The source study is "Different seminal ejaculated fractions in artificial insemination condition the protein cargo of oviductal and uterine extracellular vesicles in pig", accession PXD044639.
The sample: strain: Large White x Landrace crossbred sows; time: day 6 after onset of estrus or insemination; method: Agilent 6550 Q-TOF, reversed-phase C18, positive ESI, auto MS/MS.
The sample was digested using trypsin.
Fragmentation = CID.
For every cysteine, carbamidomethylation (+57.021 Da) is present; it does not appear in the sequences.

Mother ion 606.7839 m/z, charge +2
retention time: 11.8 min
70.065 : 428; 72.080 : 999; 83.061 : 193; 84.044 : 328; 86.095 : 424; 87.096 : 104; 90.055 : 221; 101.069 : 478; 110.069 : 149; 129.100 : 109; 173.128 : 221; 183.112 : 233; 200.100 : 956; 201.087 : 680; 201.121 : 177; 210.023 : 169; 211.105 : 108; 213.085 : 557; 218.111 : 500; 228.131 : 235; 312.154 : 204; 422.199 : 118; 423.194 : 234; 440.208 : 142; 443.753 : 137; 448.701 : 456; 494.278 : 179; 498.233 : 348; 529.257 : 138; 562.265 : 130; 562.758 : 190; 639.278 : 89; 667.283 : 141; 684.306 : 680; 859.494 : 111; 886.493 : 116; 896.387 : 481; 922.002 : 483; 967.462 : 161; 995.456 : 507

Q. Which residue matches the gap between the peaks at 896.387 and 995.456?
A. Between the peaks lies a gap of 99.069, matching valine (V), for which the residue mass is 99.068.

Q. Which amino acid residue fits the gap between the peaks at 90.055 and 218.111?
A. That is a gap of 128.056, so it matches glutamine (Q) (residue mass 128.059).

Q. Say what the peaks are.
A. {"90.055": "y1 +A", "218.111": "y2 +Q", "529.257": "y5 +PDV", "423.194": "b4", "684.306": "b6 +FN", "896.387": "b8 +PD", "448.701": "b8 2+", "995.456": "b9 +V", "498.233": "b9 2+", "562.265": "b10 2+ +Q", "200.100": "y2-H2O", "201.087": "y2-NH3", "667.283": "b6-NH3", "967.462": "a9", "213.085": "internal-PD", "312.154": "internal-PDV", "70.065": "immonium P", "72.080": "immonium V", "84.044": "immonium Q-NH3", "86.095": "immonium L/I", "101.069": "immonium Q", "110.069": "immonium H"}

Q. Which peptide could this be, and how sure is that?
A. {"LGHDFNPDVQA": "confident, 99%"}

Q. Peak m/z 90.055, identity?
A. Ion y1 is the peak at m/z 90.055: the last residue (A), charge 1+.